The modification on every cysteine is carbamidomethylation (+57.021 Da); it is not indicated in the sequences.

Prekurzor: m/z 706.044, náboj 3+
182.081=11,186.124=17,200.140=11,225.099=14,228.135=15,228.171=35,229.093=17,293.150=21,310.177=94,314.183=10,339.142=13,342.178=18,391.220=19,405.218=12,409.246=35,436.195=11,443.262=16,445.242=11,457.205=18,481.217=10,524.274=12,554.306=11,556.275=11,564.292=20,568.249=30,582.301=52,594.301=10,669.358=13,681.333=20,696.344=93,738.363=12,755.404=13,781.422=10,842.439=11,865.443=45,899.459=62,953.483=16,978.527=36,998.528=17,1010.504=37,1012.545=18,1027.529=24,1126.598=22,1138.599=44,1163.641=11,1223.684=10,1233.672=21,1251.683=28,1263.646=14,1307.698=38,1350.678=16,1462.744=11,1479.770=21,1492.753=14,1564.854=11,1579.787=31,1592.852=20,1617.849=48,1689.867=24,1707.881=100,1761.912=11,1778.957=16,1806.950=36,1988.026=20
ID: KSAASHNIGSGKLGGNLDVKY, confident
Mods: none
Molecular formula: C91H150N28O30
Bonds covered: 14 of 20
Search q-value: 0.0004
Protein's organism: Caenorhabditis elegans
Precursor neutral mass: 2115.110 Da
Stretches of unproven order: S2-S5, G9-S10, G14-N16
Marked peaks: 182.08 (y1), 186.12 (internal GK), 200.14 (internal NI-CO), 225.10 (internal SH), 228.14 (internal NI), 228.17 (internal VK), 229.09 (internal GGN), 293.15 (y2-NH3), 310.18 (y2), 339.14 (internal SHN), 342.18 (internal LGGN), 405.22 (b8(2+)), 409.25 (y3), 445.24 (b5), 524.27 (y4), 554.31 (a6), 564.29 (b6-H2O), 582.30 (b6), 696.34 (b7), 865.44 (y8), 953.48 (b10), 978.53 (y9), 1010.50 (b11), 1138.60 (b12), 1163.64 (y11), 1223.68 (a13), 1233.67 (b13-H2O), 1251.68 (b13), 1307.70 (y13), 1462.74 (b16-NH3), 1479.77 (b16), 1564.85 (a17), 1592.85 (b17), 1689.87 (b18-H2O), 1707.88 (b18), 1778.96 (a19), 1806.95 (b19), 1988.03 (y20)

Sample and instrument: The sample was sourced from Caenorhabditis elegans. The protease here was chymotrypsin.